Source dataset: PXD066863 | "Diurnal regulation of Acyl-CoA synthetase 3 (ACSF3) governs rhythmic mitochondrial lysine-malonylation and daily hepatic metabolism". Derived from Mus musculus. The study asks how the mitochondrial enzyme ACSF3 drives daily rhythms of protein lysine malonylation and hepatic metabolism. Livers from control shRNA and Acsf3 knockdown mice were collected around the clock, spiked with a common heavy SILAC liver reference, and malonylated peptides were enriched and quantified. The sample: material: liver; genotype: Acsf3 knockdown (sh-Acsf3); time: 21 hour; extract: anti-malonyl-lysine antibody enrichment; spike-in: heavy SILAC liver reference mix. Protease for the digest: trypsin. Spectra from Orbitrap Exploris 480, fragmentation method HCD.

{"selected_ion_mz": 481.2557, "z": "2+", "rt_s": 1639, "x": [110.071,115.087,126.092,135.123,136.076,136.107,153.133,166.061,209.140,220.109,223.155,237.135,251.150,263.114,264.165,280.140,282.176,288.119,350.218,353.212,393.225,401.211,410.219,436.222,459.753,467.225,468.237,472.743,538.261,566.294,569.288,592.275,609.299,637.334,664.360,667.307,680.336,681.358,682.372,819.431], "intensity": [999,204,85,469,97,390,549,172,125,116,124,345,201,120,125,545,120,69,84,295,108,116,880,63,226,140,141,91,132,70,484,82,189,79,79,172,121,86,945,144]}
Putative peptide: ESR[Label:13C(6)]EATEK[Label:13C(6)]
Reliability: 35%
Not ruled out: other (65%)
Fragment ions:
153.133,y1 +K[Label:13C(6)]
282.176,y2 +E
680.336,b6
135.123,y1-H2O
136.107,y1-NH3
264.165,y2-H2O
472.743,p-NH3++